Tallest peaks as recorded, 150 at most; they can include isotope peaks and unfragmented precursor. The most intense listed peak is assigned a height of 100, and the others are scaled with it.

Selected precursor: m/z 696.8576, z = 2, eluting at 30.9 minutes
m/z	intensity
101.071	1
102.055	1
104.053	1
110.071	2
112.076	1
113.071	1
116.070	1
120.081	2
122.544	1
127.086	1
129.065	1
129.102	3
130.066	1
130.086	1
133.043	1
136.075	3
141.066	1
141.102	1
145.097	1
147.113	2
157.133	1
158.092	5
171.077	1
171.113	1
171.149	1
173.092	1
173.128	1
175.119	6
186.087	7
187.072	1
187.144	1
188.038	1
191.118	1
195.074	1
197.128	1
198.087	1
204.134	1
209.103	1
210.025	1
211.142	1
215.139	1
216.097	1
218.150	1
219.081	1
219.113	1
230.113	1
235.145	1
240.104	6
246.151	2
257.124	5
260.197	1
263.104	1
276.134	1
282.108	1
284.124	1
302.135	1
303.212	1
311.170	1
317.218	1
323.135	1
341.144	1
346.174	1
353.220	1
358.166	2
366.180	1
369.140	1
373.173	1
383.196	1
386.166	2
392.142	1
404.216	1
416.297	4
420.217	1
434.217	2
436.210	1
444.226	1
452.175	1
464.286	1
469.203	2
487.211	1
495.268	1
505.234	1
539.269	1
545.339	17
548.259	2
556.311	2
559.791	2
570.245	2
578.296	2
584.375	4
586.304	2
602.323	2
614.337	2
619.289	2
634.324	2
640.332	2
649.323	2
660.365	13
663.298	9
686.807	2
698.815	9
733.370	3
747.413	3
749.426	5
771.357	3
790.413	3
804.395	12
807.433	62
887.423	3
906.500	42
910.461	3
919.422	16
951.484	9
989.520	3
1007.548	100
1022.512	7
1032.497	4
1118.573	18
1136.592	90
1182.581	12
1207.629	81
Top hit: NAAETVFDELKR (firm)
Chemical formula: C60H97N17O21
Explained intensity: 72%
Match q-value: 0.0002
From protein: TOG domain-containing protein (PPAR00522_LOCUS16125, A0A7S0VCH6)
Location: 32-43
Precursor neutral mass: 1391.701 Da
Residues whose order the peaks leave open: N1-A2
Identified fragments: 175.119 y1, 303.212 y2, 416.297 y3, 545.339 y4, 660.365 y5, 807.433 y6, 906.500 y7, 1007.548 y8, 1136.592 y9, 1207.629 y10, 186.087 b2, 257.124 b3, 386.166 b4, 487.211 b5, 790.413 y6-NH3, 495.268 y8-H2O++, 1118.573 y9-H2O, 559.791 y9-H2O++, 369.140 b4-NH3, 469.203 b5-H2O, 158.092 a2, 263.104 int FD, 284.124 int AET-H2O, 302.135 int AET, 373.173 int AAET, 392.142 int FDE, 102.055 immonium E, 120.081 immonium F

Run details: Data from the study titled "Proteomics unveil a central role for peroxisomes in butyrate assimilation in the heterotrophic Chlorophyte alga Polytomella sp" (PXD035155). The biological source of the sample is Polytomella sp. SAG 198.80. Recorded for this sample: strain: SAG 198.80; material: cells; medium: HBP medium with butyrate (1 gC/L); time: exponential growth phase. Digestion: trypsin. Mass spectrometer used: Q Exactive HF.